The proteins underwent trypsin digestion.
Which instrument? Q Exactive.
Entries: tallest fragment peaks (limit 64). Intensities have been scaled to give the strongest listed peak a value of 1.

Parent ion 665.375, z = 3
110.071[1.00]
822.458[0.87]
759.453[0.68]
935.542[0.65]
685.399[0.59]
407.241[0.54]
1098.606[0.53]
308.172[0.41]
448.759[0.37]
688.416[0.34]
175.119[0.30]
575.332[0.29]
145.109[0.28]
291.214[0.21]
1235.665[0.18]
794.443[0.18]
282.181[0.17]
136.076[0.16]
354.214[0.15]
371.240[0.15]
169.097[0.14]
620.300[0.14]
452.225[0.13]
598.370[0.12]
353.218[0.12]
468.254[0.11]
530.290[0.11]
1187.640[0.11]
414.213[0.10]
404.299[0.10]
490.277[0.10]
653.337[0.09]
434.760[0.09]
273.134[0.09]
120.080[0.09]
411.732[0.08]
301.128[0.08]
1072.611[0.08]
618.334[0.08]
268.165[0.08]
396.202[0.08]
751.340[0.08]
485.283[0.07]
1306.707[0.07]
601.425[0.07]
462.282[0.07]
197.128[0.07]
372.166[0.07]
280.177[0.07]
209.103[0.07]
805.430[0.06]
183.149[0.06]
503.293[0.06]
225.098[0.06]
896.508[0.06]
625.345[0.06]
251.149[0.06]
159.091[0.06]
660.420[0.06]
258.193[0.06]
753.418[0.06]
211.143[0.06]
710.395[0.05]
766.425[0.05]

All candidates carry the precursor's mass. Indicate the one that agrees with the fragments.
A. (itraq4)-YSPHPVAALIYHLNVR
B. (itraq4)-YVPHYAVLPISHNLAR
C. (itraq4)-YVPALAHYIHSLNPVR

Which one? C, (itraq4)-YVPALAHYIHSLNPVR. b and y ions that find a matching peak: 2 for A, 4 for B and 22 for C.

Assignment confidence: 0.99
Marked peaks:
175.119 y1+
371.240 y3+
485.283 y4+
598.370 y5+
685.399 y6+
822.458 y7+
411.732 y7++
935.542 y8+
1098.606 y9+
1235.665 y10+
618.334 y10++
1306.707 y11+
710.395 y12++
794.443 y14++
308.172 b1+
407.241 b2+
575.332 b4+
688.416 b5+
759.453 b6+
896.508 b7+
448.759 b7++
530.290 b8++
354.214 y3-NH3+
468.254 y4-NH3+
805.430 y7-NH3+
280.177 a1+
660.420 a5+
169.097 int PA
197.128 int VP
209.103 int AH
225.098 int HS
251.149 int IH
268.165 int VPA
273.134 int HY-CO
282.181 int PAL
301.128 int HY
353.218 int PALA
372.166 int AHY
414.213 int HYI
452.225 int HSLN
490.277 int PALAH
653.337 int PALAHY
110.071 Imm-H
136.076 Imm-Y
145.109 whole tag